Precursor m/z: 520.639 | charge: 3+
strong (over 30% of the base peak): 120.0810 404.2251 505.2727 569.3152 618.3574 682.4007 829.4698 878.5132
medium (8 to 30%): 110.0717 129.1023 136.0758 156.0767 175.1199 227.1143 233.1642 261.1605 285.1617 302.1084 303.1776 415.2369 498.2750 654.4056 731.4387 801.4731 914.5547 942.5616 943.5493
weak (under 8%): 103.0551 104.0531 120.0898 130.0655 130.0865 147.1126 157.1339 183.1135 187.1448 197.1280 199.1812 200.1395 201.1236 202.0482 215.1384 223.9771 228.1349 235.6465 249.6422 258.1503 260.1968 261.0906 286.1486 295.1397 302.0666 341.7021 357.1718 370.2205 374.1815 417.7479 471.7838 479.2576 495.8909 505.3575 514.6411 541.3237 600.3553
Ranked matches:
- RVNQAIFLLTTGAR [0.50]
- RVNQAIFLITTGAR [0.50]
Measured neutral mass: 1558.895 Da
Explained peaks (top candidate): 505.27 = y5 | 618.36 = y6 | 120.08 = b2-17^2 | 682.40 = b6 | 829.47 = b7 | 569.32 = b5 | 878.51 = y8 | 404.23 = y4 | 942.56 = b8 | 498.28 = b4 | 285.16 = b5^2 | 731.44 = y7 | 175.12 = y1 | 303.18 = y3 | 233.16 = internal IF-28 | 415.24 = b7^2 | 654.41 = a6 | 801.47 = a7 | 914.55 = a8 | 261.16 = internal IF | 341.70 = b6^2 | 541.32 = a5 | 215.14 = internal LT | 249.64 = b4^2 | 197.13 = internal LT-18 | 187.14 = internal LT-28 | 514.64 = parent-18^3 | 471.78 = b8^2 | 286.15 = y3-17 | 370.22 = b3

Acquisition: The sample was sourced from Arabidopsis thaliana. Proteolysis: trypsin. Fragmentation by HCD; spectra measured on Q Exactive HF.